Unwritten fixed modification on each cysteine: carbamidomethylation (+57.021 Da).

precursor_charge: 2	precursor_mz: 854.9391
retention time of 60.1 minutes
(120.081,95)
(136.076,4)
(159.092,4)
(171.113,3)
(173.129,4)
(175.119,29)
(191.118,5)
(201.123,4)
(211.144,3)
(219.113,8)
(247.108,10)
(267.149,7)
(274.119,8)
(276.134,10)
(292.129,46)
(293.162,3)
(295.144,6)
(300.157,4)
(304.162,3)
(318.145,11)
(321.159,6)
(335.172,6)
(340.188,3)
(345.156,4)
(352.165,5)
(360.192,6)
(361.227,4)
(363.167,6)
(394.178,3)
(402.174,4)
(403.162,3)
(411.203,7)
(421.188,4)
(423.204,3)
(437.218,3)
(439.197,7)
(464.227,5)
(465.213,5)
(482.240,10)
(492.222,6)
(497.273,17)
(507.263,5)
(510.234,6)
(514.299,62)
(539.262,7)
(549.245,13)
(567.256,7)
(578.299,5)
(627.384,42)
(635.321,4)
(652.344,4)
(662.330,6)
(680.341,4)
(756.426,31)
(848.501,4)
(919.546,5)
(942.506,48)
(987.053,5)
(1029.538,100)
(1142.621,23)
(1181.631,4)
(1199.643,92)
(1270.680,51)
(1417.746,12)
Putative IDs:
- SGFFAGLSWELPLER (0.99)
Modified residues: none
Calculated monoisotopic mass: 1707.8621 Da
Mass error: +0.9 ppm
Matched intensity: 88%
Bond coverage: 11 of 14
From protein: Adenosine kinase (adoK, Q0RFH7)
Organism: Frankia alni
Order not shown by the fragments: S1-F3, P12-L13
Fragment matches:
175.12 → y1
304.16 → y2
514.30 → y4
627.38 → y5
756.43 → y6
942.51 → y7
1029.54 → y8
1142.62 → y9
1199.64 → y10
1270.68 → y11
1417.75 → y12
292.13 → b3
439.20 → b4
510.23 → b5
567.26 → b6
680.34 → b7
497.27 → y4-NH3
1181.63 → y10-H2O
274.12 → b3-H2O
421.19 → b4-H2O
492.22 → b5-H2O
549.25 → b6-H2O
662.33 → b7-H2O
411.20 → a4
482.24 → a5
539.26 → a6
652.34 → a7
171.11 → internal-GL
173.13 → internal-LS-CO
191.12 → internal-FA-CO
201.12 → internal-LS
211.14 → internal-LP
219.11 → internal-FA
267.15 → internal-FF-CO
276.13 → internal-FAG
295.14 → internal-FF
340.19 → internal-ELP
352.17 → internal-GFF
403.16 → internal-SWE
423.20 → internal-GFFA
120.08 → Imm-F
159.09 → Imm-W

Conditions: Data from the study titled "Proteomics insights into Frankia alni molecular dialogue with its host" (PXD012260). Organism: Frankia alni ACN14a. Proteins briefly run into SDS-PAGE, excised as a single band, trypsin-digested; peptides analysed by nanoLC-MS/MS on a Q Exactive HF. Recorded for this sample: strain: ACN14a. Peptides were produced with trypsin as the protease.